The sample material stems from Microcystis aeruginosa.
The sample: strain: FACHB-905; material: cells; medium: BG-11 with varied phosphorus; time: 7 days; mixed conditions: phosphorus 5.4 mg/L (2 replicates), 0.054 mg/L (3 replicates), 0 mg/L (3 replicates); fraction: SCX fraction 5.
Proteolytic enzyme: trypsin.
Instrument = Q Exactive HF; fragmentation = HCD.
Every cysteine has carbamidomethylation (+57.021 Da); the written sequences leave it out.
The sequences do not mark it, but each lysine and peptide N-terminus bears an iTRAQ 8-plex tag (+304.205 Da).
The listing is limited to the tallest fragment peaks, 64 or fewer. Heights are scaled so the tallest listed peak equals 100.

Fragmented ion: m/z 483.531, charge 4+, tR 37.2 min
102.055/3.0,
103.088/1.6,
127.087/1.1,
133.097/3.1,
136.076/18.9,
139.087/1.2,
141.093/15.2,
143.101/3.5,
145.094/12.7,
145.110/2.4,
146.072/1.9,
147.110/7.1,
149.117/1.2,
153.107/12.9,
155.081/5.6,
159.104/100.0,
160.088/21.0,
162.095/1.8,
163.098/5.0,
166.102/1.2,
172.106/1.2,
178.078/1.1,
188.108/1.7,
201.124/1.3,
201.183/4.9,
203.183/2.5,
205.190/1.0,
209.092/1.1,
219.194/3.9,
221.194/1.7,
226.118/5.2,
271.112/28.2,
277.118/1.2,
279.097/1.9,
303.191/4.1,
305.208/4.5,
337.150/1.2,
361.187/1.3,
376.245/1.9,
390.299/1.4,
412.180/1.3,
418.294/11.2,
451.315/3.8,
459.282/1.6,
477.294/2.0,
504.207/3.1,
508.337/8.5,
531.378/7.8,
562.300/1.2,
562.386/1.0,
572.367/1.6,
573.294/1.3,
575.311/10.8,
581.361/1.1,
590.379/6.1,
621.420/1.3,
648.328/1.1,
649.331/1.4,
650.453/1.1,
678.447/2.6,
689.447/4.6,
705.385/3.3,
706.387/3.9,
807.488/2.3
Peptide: ILFEPGAYDLGK
Est. probability: 99%
Mods: only the fixed ones; Formula: C77[13C]14H143N19[15N]2O24; Monoisotopic mass: 1930.1025 Da; Bond coverage: 7 of 11; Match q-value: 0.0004; Protein: Zn-dependent hydrolase (MAE_23320, B0JH02); Precursor neutral mass: 1930.095 Da
Peak labels:
- 136.076: imm. Y
- 418.294: b1
- 508.337: y2
- 531.378: b2
- 305.208: whole tag
- 451.315: y1
- 102.055: imm. E
- 678.447: b3
- 807.488: b4
- 390.299: a1
- 621.420: y3
- 650.453: a3